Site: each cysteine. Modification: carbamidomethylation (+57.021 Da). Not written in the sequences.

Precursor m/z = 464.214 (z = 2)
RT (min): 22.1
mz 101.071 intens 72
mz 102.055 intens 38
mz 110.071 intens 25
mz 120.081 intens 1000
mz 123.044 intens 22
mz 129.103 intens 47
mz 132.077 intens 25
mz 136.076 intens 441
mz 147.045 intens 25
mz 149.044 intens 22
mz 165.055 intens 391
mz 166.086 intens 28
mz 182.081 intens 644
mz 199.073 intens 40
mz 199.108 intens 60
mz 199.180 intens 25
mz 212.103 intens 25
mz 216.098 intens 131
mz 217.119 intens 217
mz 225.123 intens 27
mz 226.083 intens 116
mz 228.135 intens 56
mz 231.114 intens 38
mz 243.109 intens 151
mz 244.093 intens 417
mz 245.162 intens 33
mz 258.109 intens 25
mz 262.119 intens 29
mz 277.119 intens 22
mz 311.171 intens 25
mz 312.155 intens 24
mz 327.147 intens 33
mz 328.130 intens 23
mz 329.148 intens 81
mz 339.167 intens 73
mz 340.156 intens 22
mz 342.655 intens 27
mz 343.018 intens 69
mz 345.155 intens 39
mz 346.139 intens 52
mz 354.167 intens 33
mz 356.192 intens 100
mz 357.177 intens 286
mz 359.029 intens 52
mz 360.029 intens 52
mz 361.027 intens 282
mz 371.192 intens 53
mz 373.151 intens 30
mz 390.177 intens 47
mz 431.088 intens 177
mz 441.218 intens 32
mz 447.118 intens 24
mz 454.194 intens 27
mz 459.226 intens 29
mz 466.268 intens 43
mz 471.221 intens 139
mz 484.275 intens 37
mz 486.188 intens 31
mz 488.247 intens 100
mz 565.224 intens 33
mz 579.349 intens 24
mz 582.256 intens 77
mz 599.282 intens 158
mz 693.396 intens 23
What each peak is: {"imm Q": 101.07, "imm E": 102.06, "imm F": 120.08, "imm Y": 136.08, "y1": 182.08, "a2": 216.10, "b2-H2O": 226.08, "int. IN": 228.14, "int. NQ": 243.11, "b2": 244.09, "y2": 329.15, "b3-H2O": 339.17, "int. INQ": 356.19, "b3": 357.18, "int. NQF": 390.18, "b4-NH3": 454.19, "b4": 471.22, "b5-NH3": 582.26, "b5": 599.28}
Ranked matches:
1. NEINQFY | very high, 99%
Formula: C42H58N10O14
Matched intensity: 62%
Bond coverage: 5 of 6
Protein's organism: Bos taurus
Neutral mass: 926.413 Da

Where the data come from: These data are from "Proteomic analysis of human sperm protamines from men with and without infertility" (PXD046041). In terms of species, the sample is from Homo sapiens. Conditions of this sample: material: sperm; extract: acid-extracted protamines, gel bands of protamine 1 and 2. Proteolysis was carried out with chymotrypsin. Data acquired on Orbitrap Fusion Lumos.